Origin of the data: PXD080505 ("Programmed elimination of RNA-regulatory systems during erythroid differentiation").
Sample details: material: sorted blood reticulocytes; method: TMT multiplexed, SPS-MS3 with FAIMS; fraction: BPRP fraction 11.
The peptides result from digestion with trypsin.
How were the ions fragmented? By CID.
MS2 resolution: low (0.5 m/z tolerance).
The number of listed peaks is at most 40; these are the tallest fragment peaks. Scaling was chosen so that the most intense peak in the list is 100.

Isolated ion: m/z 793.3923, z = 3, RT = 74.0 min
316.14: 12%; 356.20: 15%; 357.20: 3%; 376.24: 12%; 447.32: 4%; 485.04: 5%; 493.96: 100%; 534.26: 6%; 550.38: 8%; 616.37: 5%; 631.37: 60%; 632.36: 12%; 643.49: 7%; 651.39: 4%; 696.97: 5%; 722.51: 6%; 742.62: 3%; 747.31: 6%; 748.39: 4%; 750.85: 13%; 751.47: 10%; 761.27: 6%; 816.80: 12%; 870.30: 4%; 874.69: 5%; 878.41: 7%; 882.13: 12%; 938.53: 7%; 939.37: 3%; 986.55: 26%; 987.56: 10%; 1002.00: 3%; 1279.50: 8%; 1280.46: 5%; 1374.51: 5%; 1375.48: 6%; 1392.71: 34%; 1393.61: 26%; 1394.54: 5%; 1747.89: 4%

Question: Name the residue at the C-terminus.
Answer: Lysine [K].

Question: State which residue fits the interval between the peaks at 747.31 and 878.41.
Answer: The observed gap, 131.10, agrees with the residue mass of methionine (M), 131.04.

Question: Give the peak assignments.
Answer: [(376.24, "y1"), (447.32, "y2"), (534.26, "y3"), (631.37, "y4"), (316.14, "y4++"), (986.55, "y7"), (493.96, "y7++"), (550.38, "y8++"), (643.49, "y10++"), (722.51, "y12++"), (750.85, "y13++"), (816.80, "y14++"), (882.13, "y15++"), (938.53, "y16++"), (616.37, "b6"), (747.31, "b7"), (878.41, "b8"), (1279.50, "b13"), (1392.71, "b14"), (696.97, "b14++"), (1747.89, "b17"), (1002.00, "b20++"), (1374.51, "b14-H2O"), (1375.48, "b14-NH3"), (632.36, "y4 M+1"), (748.39, "b7 M+1"), (987.56, "y7 M+1"), (1280.46, "b13 M+1"), (1393.61, "b14 M+1")]

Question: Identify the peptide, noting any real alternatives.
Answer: NGMTVLMMGSADALPEEPSAK[+229.1629] [confident, 99%]

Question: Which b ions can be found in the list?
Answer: b6, b7, b8, b13, b14, b17 and b20.